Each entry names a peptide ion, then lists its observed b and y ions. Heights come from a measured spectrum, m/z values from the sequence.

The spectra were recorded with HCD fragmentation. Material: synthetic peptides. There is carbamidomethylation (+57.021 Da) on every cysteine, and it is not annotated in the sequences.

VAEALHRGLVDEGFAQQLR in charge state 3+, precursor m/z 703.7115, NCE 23
• 171.11 → 35 b2
• 175.12 → 10 y1
• 288.20 → 4 y2
• 300.16 → 17 b3
• 371.19 → 17 b4
• 389.22 → 5 b7++
• 416.26 → 14 y3
• 417.73 → 3 b8++
• 474.27 → 47 b9++
• 484.28 → 16 b5
• 523.81 → 70 b10++
• 544.32 → 23 y4
• 581.32 → 76 b11++
• 615.36 → 43 y5
• 621.34 → 15 b6
• 645.84 → 87 b12++
• 674.35 → 45 b13++
• 744.90 → 33 y13++
• 747.89 → 48 b14++
• 762.43 → 24 y6
• 777.44 → 5 b7
• 783.41 → 31 b15++
• 813.43 → 100 y14++
• 819.45 → 53 y7
• 847.44 → 14 b16++
• 869.97 → 61 y15++
• 905.49 → 61 y16++
• 911.47 → 5 b17++
• 948.49 → 41 y8
• 968.01 → 10 b18++
• 970.01 → 87 y17++
• 1005.53 → 33 y18++
• 1063.52 → 49 y9
• 1161.64 → 3 b11
• 1162.59 → 19 y10

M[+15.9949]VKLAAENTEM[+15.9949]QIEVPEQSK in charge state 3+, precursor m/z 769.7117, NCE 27
• 147.11 → 2 y1
• 234.14 → 6 y2
• 247.11 → 3 b2
• 294.65 → 2 y5++
• 362.20 → 6 y3
• 375.21 → 1 b3
• 437.23 → 2 b8++
• 465.25 → 2 y8++
• 487.75 → 5 b9++
• 491.25 → 3 y4
• 529.28 → 2 y9++
• 552.27 → 5 b10++
• 559.33 → 7 b5
• 588.30 → 100 y5
• 602.80 → 10 y10++
• 625.79 → 10 b11++
• 630.36 → 4 b6
• 667.32 → 2 y11++
• 687.37 → 21 y6
• 689.82 → 15 b12++
• 746.36 → 11 b13++
• 759.41 → 8 b7
• 810.88 → 7 b14++
• 816.41 → 50 y7
• 860.42 → 2 b15++
• 873.45 → 9 b8
• 929.49 → 20 y8
• 974.50 → 5 b9
• 1057.55 → 8 y9
• 1103.54 → 11 b10
• 1204.59 → 7 y10
• 1250.58 → 4 b11
• 1333.63 → 2 y11
• 1378.63 → 2 b12

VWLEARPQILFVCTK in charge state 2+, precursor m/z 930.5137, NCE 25
• 248.16 → 49 y2
• 286.15 → 15 b2
• 408.19 → 100 y3
• 507.26 → 61 y4
• 603.85 → 27 b10++
• 654.33 → 35 y5
• 666.88 → 45 y11++
• 677.39 → 35 b11++
• 731.40 → 16 y12++
• 755.42 → 28 b6
• 787.94 → 15 y13++
• 880.98 → 19 y14++
• 1093.62 → 23 b9
• 1105.61 → 29 y9
• 1206.70 → 61 b10
• 1332.75 → 22 y11
• 1353.77 → 50 b11
• 1452.84 → 78 b12
• 1461.79 → 14 y12
• 1574.87 → 13 y13
• 1612.87 → 21 b13

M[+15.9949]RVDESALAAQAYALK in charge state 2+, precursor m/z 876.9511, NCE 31
• 147.11 → 38 y1
• 260.20 → 49 y2
• 331.23 → 34 y3
• 459.72 → 26 b8++
• 494.30 → 32 y4
• 495.24 → 65 b9++
• 518.24 → 18 b4
• 530.76 → 50 b10++
• 565.33 → 25 y5
• 594.79 → 42 b11++
• 630.31 → 100 b12++
• 647.28 → 8 b5
• 693.39 → 9 y6
• 711.84 → 10 b13++
• 734.31 → 3 b6
• 747.36 → 5 b14++
• 764.43 → 15 y7
• 805.35 → 18 b7
• 835.47 → 12 y8
• 918.43 → 29 b8
• 948.55 → 3 y9
• 989.47 → 33 b9
• 1019.59 → 4 y10
• 1060.51 → 30 b10
• 1106.62 → 4 y11
• 1188.57 → 14 b11
• 1235.66 → 13 y12
• 1259.60 → 28 b12
• 1422.67 → 5 b13
• 1493.71 → 16 b14
• 1606.79 → 3 b15

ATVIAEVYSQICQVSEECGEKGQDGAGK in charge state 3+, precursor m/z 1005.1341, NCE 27
• 147.11 → 9 y1
• 173.09 → 23 b2
• 204.13 → 11 y2
• 272.16 → 58 b3
• 332.19 → 70 y4
• 385.24 → 78 b4
• 447.22 → 12 y5
• 456.28 → 27 b5
• 585.32 → 48 b6
• 632.30 → 31 y7
• 684.39 → 22 b7
• 726.31 → 17 y14++
• 760.39 → 21 y8
• 839.87 → 10 y16++
• 847.46 → 23 b8
• 919.89 → 34 y17++
• 934.49 → 9 b9
• 946.46 → 16 y10
• 976.43 → 29 y18++
• 1040.46 → 21 y19++
• 1083.97 → 74 y20++
• 1106.49 → 11 y11
• 1165.50 → 100 y21++
• 1215.04 → 29 y22++
• 1279.56 → 37 y23++
• 1315.08 → 49 y24++
• 1335.66 → 48 b12
• 1451.61 → 29 y14

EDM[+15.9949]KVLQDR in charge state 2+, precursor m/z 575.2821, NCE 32
• 175.12 → 29 y1
• 245.08 → 7 b2
• 290.15 → 11 y2
• 379.73 → 9 y6++
• 392.11 → 8 b3
• 418.20 → 27 y3
• 453.25 → 56 y7++
• 510.76 → 12 y8++
• 520.21 → 2 b4
• 531.29 → 100 y4
• 619.28 → 8 b5
• 630.36 → 83 y5
• 732.36 → 3 b6
• 758.45 → 29 y6
• 905.49 → 2 y7
• 975.45 → 3 b8